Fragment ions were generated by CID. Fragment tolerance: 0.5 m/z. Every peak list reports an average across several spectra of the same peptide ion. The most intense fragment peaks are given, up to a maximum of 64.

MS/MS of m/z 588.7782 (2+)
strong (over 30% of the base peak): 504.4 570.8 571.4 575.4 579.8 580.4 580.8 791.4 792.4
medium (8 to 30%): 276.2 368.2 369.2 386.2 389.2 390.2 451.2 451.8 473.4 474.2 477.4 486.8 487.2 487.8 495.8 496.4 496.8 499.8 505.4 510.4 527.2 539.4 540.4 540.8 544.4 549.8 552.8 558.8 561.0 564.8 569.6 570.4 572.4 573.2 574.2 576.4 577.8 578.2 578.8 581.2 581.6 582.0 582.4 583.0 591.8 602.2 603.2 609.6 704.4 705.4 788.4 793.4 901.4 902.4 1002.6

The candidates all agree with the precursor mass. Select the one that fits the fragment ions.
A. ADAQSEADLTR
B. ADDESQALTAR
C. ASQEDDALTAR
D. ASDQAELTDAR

Option A, ADAQSEADLTR.

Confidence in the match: 99%
Peaks accounted for:
579.8	p-H2O^2
791.4	y7
575.4	y5
792.4	y7 M+1
504.4	y4
704.4	y6
368.2	b4-H2O
495.8	y9^2
901.4	b9
389.2	y3
276.2	y2
788.4	b8
576.4	y5 M+1
386.2	b4
505.4	y4 M+1
602.2	b6
902.4	b9 M+1